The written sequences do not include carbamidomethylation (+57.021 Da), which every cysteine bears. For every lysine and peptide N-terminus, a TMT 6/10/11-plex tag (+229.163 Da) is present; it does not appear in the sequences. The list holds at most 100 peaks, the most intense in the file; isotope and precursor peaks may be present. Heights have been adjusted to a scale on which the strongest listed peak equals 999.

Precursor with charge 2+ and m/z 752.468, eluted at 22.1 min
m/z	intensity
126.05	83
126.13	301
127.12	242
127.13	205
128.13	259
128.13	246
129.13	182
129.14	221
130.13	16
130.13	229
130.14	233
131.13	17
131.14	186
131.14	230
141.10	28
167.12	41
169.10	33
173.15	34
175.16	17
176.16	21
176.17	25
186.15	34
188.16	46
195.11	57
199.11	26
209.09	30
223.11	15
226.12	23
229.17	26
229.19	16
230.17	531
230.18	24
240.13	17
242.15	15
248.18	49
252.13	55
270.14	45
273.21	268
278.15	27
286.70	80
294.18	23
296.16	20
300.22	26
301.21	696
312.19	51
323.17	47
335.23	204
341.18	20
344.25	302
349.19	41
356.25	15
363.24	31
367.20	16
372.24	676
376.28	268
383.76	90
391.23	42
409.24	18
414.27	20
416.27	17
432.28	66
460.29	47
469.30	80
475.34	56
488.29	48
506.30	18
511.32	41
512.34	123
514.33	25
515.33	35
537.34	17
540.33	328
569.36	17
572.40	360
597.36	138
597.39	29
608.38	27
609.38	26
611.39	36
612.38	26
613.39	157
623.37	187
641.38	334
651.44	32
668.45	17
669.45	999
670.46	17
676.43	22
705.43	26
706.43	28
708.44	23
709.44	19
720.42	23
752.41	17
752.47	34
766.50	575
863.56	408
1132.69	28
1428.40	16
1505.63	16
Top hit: AAPATPPPPVK
Confidence: 99%
Monoisotopic mass: 1502.9226 Da
Backbone bonds with an ion: 10 of 10
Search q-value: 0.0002
Order not shown by the fragments: none
Matched peaks:
ion	m/z
y1 +K	376.28
y2 +V	475.34
y3 +P	572.40
y4 +P	669.45
y5 +P	766.50
y5++	383.76
y6 +P	863.56
y6++	432.28
y9 +PAT	1132.69
b1 +A	301.21
b2 +A	372.24
b3 +P	469.30
b4 +A	540.33
b5 +T	641.38
y4-H2O	651.44
b5-H2O	623.37
b6-H2O	720.42
a1	273.21
a2	344.25
a4	512.34
a5	613.39
parent++	752.47
internal-AP-CO	141.10
internal-PP-CO	167.12
internal-AP	169.10
internal-PP	195.11
internal-TP	199.11
internal-APA	240.13
internal-PAT-H2O	252.13
internal-PAT	270.14
internal-TPP-H2O	278.15
internal-PPV	294.18
internal-TPP	296.16
internal-APAT	341.18
internal-PATP	367.20
internal-PPPV	391.23
internal-PPPPV	488.29
cleaved tag	230.17
reporter ion	126.13
reporter ion	127.12
reporter ion	127.13
reporter ion	128.13
reporter ion	128.13
reporter ion	129.13
reporter ion	129.14
reporter ion	130.13
reporter ion	130.13
reporter ion	130.14
reporter ion	131.13
reporter ion	131.14
reporter ion	131.14
y4 13C	670.46

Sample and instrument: Sample: Rattus norvegicus. Conditions of this sample: material: whole brain. The proteins were cleaved with trypsin. The instrument in this experiment was Orbitrap Fusion; ions were fragmented by HCD.